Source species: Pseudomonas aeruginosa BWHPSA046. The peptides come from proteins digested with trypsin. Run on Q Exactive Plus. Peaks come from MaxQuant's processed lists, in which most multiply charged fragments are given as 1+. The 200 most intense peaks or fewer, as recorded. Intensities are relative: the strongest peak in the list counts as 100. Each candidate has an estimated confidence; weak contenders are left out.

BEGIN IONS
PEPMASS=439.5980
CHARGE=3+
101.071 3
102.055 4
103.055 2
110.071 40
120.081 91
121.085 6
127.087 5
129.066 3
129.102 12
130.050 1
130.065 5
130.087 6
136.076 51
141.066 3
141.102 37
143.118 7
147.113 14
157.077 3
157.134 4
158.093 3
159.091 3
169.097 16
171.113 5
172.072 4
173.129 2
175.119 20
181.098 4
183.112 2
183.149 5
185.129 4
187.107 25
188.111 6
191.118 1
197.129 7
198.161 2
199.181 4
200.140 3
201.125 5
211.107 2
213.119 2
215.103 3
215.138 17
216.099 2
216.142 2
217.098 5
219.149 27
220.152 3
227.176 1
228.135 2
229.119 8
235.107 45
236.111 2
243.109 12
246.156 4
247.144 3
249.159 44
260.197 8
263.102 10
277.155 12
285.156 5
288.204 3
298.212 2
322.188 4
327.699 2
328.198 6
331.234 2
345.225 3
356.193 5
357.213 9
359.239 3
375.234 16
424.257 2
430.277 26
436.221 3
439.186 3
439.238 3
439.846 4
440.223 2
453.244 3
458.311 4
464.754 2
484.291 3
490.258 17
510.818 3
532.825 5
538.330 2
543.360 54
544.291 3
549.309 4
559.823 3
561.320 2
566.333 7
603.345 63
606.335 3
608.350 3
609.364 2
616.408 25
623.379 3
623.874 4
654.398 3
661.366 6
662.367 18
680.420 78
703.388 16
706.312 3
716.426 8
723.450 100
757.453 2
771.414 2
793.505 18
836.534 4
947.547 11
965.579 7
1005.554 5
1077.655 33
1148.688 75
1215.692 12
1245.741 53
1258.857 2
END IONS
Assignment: APAGNLLHLALAR
How sure: 0.99
Lower-ranked matches: none found
Modifications: none | Formula: C59H101N19O15 | Cleavages seen: 11 of 12 | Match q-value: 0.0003 | Observed mass: 1315.772 Da
Fragment ions:
m/z 110.071: imm H
m/z 141.102: a2
m/z 158.093: y1-NH3
m/z 169.097: b2
m/z 175.119: y1
m/z 243.109: AGN internal
m/z 246.156: y2
m/z 285.156: GNL internal
m/z 298.212: LAL internal
m/z 322.188: HLA internal
m/z 356.193: AGNL internal
m/z 359.239: y3
m/z 430.277: y4
m/z 453.244: PAGNL internal
m/z 510.818: y9++
m/z 543.360: y5
m/z 566.333: y11-NH3++
m/z 623.379: y12++
m/z 680.420: y6
m/z 793.505: y7
m/z 1077.655: y10
m/z 1148.688: y11
m/z 1245.741: y12